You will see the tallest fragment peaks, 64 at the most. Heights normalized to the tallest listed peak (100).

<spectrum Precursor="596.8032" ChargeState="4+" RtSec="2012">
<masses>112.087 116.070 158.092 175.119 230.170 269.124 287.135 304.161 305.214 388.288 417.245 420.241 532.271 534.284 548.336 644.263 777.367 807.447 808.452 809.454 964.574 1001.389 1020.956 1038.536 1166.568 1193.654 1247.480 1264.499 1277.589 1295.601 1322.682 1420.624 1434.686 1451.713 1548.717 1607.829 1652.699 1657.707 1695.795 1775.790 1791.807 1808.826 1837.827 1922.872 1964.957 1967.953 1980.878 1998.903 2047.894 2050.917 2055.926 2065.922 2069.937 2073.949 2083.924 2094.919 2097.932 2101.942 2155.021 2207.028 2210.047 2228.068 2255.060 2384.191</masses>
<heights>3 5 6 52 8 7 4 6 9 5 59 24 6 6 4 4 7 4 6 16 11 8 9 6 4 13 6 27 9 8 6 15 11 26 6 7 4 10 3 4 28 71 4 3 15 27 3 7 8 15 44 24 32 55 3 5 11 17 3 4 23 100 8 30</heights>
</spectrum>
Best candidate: (tmtpro)-DNQDREENDK(tmtpro)DLER
Assignment confidence: 0.99
Mods: a TMTpro tag on the N-terminus and a TMTpro tag on K10 | Elemental formula: C84[13C]14H160N26[15N]4O38 | Backbone bonds with an ion: 9 of 13 | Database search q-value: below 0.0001
Interpreted peaks:
  175.119 y1+
  304.161 y2+
  417.245 y3+
  532.271 y4+
  964.574 y5+
  1322.682 y8+
  1607.829 y10+
  1964.957 y13+
  420.241 b1+
  534.284 b2+
  777.367 b4+
  1420.624 b9+
  1967.953 b11+
  158.092 y1-NH3+
  287.135 y2-NH3+
  2384.191 precursor+
  112.087 R-NH3 immonium
  305.214 whole tag

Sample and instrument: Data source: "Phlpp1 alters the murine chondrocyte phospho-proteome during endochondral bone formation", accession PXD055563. Source organism: Mus musculus. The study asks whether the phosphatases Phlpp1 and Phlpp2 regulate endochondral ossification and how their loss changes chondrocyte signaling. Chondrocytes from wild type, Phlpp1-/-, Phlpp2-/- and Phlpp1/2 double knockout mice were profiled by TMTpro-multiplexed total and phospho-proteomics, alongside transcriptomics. Recorded for this sample: material: chondrocytes; extract: total protein (unenriched); fraction: 06. The protease used was trypsin. Spectrometer: Orbitrap Fusion Lumos.